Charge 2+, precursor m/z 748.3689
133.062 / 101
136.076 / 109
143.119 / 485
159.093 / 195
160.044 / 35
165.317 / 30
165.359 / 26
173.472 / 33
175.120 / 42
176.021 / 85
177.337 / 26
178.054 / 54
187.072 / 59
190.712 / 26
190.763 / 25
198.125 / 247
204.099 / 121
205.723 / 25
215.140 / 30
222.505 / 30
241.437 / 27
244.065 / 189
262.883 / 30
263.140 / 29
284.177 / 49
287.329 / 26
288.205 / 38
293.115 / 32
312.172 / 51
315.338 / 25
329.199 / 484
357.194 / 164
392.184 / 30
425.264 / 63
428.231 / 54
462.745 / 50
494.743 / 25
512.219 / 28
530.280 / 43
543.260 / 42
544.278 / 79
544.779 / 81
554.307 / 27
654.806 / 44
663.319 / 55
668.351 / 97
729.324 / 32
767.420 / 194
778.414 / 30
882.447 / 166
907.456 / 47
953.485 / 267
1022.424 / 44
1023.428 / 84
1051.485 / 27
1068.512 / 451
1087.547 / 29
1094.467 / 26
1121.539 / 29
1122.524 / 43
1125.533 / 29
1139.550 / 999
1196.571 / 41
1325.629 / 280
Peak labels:
175.120: y1
288.205: y2
425.264: y3
554.307: y4
668.351: y5
767.420: y6
882.447: y7
953.485: y8
1068.512: y9
1139.550: y10
1325.629: y11
663.319: y11++
357.194: b2
428.231: b3
543.260: b4
729.324: b6
1051.485: y9-NH3
1121.539: y10-H2O
1122.524: y10-NH3
654.806: y11-NH3++
143.119: a1
329.199: a2
187.072: AD internal
159.093: imm. W
Putative IDs:
1. [+57.0215]-LWADADVNEHLR (75%)
2. anything else (25%)
Measured neutral mass: 1494.723 Da

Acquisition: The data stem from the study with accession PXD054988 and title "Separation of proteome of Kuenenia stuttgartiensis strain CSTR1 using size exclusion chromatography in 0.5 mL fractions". Sample origin: Candidatus Kuenenia stuttgartensis. Experimental condition: run type: fraction series; strain: CSTR1; material: cell extract; extract: size exclusion fraction F3 (0.5 mL); fraction: F3. Digest: trypsin. Mass spectrometer Orbitrap Fusion, fragmentation HCD.